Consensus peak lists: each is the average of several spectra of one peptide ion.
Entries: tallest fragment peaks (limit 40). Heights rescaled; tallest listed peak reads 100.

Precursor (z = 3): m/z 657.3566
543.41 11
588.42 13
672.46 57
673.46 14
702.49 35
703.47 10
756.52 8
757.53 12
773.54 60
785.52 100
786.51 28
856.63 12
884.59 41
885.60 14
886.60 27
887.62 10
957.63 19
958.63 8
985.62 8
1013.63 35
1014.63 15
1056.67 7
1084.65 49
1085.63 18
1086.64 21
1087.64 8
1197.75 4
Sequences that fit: {"SRVEAELVEALANLEAQK": 0.99}
Mods: none
Elemental formula: C84H144N24O30
Labelled peaks:
543.41 11 b5
588.42 13 y5
672.46 57 b6
673.46 14 b6 13C
702.49 35 y6
703.47 10 y6 13C
756.52 8 y7-NH3
757.53 12 a7
773.54 60 y7
785.52 100 b7
786.51 28 b7 13C
856.63 12 a8
884.59 41 b8
885.60 14 b8 13C
886.60 27 y8
887.62 10 y8 13C
957.63 19 y9
958.63 8 y9 13C
985.62 8 a9
1013.63 35 b9
1014.63 15 b9 13C
1056.67 7 a10
1084.65 49 b10
1085.63 18 b10 13C
1086.64 21 y10
1087.64 8 y10 13C
1197.75 4 b11

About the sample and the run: The sample is from Zea mays. Ion dissociation was performed by HCD. Fragments were measured at unit resolution, so match them within 0.5 m/z.